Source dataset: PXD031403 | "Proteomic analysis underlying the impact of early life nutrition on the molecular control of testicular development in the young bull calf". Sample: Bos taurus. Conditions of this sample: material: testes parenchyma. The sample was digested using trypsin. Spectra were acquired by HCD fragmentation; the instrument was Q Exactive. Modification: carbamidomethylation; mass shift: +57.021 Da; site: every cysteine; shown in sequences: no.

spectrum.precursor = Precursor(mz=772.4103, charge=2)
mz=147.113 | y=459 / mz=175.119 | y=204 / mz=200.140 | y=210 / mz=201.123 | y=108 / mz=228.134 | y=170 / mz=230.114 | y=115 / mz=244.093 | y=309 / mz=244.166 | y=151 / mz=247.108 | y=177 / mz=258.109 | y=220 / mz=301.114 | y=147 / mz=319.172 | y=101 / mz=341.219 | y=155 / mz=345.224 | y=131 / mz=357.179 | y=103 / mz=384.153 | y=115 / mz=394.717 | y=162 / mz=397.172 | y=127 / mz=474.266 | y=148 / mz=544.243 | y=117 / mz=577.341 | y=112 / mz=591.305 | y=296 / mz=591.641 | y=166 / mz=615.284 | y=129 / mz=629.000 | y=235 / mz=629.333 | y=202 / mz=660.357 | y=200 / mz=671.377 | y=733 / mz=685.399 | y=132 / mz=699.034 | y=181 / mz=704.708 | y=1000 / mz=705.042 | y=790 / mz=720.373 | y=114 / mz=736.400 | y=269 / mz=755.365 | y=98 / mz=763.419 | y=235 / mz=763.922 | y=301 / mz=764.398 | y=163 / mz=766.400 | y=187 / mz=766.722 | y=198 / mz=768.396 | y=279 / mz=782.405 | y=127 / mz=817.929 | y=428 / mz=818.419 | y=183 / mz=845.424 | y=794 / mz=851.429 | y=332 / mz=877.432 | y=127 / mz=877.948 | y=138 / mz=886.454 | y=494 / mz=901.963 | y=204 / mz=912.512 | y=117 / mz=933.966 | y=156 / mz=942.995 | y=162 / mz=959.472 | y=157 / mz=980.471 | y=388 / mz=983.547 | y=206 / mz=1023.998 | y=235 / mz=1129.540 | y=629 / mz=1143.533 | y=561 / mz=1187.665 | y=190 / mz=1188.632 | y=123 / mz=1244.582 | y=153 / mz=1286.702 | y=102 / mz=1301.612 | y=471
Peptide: QEVGFALQPGLQEK (90%)
Chemical formula: C69H110N18O22 | Explained intensity: 21% | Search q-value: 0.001 | Protein match: Nesprin-2 (SYNE2, F1MF78) | Species: Bos taurus | Neutral mass: 1542.806 Da
What each peak is: y6+ at 671.377, y1+ at 147.113, prec-H2O++ isotope at 763.922, prec-H2O++ at 763.419, b2+ at 258.109, y9+ at 983.547, y11+ at 1187.665, b6-NH3+ at 615.284, b4-NH3+ at 397.172, y7-NH3+ at 782.405, b5-NH3+ at 544.243, y8+ at 912.512, a2+ at 230.114, b3+ at 357.179, y12+ at 1286.702
Probably mixed in: DQGTYEDYVEGLR (2+), giving y1+ at 175.119, b2+ at 244.093, b3+ at 301.114, y3+ at 345.224, y4+ at 474.266, y6+ at 736.400, y7+ at 851.429, y8+ at 980.471, y9+ at 1143.533, y10+ at 1244.582